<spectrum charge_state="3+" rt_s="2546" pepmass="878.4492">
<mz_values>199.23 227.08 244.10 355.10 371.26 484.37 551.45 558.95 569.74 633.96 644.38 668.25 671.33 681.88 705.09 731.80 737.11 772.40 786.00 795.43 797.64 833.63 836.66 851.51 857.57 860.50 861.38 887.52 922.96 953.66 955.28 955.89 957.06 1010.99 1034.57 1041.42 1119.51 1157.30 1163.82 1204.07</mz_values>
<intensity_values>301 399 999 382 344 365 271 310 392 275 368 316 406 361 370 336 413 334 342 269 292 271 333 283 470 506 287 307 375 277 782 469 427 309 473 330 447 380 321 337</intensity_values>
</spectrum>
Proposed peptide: ILQELQPHDGNILQM(ox)DESALQPK
Estimated probability: 0.90
Modifications: oxidation on M15
Elemental formula: C113H185N31O39S
Precursor mass error: +3.5 ppm
Explained intensity: 31%
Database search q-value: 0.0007
Peak annotations:
a2	199.23
b2	227.08
y2	244.10
b3	355.10
b4	484.37
y7	772.40
y8	887.52
y17++	955.28
y9	1034.57
y21++	1204.07

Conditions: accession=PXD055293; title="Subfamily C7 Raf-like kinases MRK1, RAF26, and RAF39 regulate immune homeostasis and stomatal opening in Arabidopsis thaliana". Material from Arabidopsis thaliana was analysed. Anti-GFP microbead immunoprecipitation of tagged baits; SDS-PAGE fractionation, in-gel trypsin digestion after DTT reduction and chloroacetamide alkylation; Orbitrap Fusion data-dependent acquisition with parallel CID and HCD fragmentation. The sample: extract: anti-GFP immunoprecipitation. Digestion: trypsin. MS instrument: Orbitrap Fusion. Fragment masses are of low resolution, good to about 0.5 m/z.